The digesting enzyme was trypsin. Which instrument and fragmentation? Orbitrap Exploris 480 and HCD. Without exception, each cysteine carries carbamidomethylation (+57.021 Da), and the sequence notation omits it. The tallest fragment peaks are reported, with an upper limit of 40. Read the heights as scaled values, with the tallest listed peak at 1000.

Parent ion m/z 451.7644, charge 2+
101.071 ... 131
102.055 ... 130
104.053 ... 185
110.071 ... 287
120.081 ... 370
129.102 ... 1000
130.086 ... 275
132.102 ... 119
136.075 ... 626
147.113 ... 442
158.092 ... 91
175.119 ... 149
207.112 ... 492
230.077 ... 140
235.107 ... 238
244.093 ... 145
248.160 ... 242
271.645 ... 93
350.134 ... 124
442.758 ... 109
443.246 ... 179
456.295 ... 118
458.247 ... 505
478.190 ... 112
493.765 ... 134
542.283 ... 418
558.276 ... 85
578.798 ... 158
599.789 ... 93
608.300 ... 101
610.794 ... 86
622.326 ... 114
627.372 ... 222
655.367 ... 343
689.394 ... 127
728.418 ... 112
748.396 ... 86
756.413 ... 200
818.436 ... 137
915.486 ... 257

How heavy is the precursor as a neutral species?
901.514 Da, which is the difference m/z − 1.00728 multiplied by 2.

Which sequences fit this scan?
RWAQLTK
Probability correct: 0.90

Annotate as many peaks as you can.
101.071 imm(Q), 129.102 y1-H2O, 130.086 y1-NH3, 147.113 y1, 248.160 y2, 271.645 b4 2+, 442.758 precursor-H2O 2+, 443.246 precursor-NH3 2+, 542.283 b4, 627.372 a5, 655.367 b5, 728.418 a6, 756.413 b6

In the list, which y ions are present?
y1 and y2.